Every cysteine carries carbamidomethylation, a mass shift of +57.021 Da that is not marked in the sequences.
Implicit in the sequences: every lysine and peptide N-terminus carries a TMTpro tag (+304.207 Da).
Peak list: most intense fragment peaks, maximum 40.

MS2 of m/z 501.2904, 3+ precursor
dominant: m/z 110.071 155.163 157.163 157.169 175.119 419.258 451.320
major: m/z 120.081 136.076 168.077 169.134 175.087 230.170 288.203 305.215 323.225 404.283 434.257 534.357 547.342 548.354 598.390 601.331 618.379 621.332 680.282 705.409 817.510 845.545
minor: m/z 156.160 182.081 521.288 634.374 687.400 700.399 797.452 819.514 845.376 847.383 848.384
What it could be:
  ELASPVSPELR 0.99
Chemical formula: C60[13C]7H113N15[15N]2O21
Calculated mass: 1500.8472 Da
Precursor mass error: +1.4 ppm
Backbone bonds with an ion: 8 of 10
From protein: E3 ubiquitin-protein ligase UBR4 (UBR4, Q5T4S7)
Location: 175-185
Stretches of unproven order: S7-E9
Ion assignments: 175.119 = y1 | 305.215 = whole tag | 434.257 = b1 | 601.331 = y5 | 547.342 = b2 | 618.379 = b3 | 288.203 = y2 | 705.409 = b4 | 687.400 = b4-H2O | 700.399 = y6 | 797.452 = y7

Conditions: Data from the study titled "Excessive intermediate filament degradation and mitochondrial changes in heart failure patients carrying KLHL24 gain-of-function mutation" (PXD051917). The sample under study is from Homo sapiens. The digesting enzyme was trypsin. Precursors were fragmented using HCD; instrument: Orbitrap Exploris 480.